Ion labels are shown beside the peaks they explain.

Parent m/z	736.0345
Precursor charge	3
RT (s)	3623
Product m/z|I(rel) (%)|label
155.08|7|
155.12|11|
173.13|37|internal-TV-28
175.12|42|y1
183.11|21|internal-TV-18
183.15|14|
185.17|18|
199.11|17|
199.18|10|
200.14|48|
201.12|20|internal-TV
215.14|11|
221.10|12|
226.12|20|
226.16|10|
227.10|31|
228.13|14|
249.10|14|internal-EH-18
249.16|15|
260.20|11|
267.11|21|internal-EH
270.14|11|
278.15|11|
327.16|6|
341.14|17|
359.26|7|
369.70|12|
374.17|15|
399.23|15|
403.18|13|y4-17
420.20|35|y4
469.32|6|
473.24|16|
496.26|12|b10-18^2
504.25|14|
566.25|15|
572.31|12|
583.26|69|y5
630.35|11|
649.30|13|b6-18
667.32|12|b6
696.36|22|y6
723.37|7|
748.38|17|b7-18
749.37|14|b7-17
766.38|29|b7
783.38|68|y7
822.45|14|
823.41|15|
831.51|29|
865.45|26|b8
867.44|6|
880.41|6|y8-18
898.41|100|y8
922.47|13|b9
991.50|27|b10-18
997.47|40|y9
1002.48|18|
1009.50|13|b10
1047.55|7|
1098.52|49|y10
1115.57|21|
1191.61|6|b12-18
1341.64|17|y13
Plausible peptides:
* AEHGK(carb)TVVGSVTVDSIYGGMR | good, 90%
Modified residues: carbamylation on K5
Formula: C93H152N28O32S
Monoisotopic mass: 2205.0848 Da
Bonds covered: 13 of 20
Observed mass: 2205.082 Da
Order taken from the database: A1-T6, G18-M20

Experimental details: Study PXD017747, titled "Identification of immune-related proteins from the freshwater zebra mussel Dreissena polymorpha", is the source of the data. The biological source of the sample is Dreissena polymorpha. Digest: trypsin. Data were collected on Q Exactive HF.